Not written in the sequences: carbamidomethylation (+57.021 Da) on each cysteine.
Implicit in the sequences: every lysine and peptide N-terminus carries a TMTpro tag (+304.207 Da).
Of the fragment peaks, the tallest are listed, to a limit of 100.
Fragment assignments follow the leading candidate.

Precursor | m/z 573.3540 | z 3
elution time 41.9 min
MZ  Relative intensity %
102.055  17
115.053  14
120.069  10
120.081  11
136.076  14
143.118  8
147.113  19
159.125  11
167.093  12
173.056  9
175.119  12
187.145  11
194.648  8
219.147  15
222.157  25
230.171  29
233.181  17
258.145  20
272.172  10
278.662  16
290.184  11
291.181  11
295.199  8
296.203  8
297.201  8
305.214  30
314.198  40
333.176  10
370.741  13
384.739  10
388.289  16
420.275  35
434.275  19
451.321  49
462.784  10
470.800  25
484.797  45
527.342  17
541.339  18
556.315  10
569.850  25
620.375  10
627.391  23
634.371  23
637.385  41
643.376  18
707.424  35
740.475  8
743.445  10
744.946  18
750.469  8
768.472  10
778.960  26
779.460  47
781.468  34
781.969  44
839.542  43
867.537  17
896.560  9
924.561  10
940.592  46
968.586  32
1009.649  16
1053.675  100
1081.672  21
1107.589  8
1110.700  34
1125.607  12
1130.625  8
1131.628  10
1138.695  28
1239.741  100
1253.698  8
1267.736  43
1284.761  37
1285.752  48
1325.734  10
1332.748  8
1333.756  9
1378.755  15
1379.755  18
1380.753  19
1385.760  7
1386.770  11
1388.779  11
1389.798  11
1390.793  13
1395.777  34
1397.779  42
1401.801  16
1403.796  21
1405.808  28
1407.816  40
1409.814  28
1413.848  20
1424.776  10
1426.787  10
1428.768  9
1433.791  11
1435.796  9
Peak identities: 451.321 [y(1) +K], 637.385 [y(3) +GE], 750.469 [y(4) +L], 867.537 [b(5)], 434.275 [b(5)^2+], 968.586 [b(6) +T], 484.797 [b(6)^2+], 1081.672 [b(7) +L], 541.339 [b(7)^2+], 1138.695 [b(8) +G], 569.850 [b(8)^2+], 1267.736 [b(9) +E], 634.371 [b(9)^2+], 839.542 [a(5)], 940.592 [a(6)], 1053.675 [a(7)], 1110.700 [a(8)], 1239.741 [a(9)], 102.055 [imm(E)], 305.214 [tag ion]
Candidate peptides:
#1 IHQLATLGEK 40%
#2 IHQLALTGEK 25%
These differ by one swap of neighbours.
Measured neutral mass: 1717.040 Da

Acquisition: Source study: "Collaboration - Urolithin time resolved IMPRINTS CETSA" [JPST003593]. Sample organism: Homo sapiens. Experimental condition: strain: HEK293; material: cells; fraction: 18. Enzyme used for proteolysis: trypsin. Fragmentation was carried out by HCD, with Q Exactive as the instrument.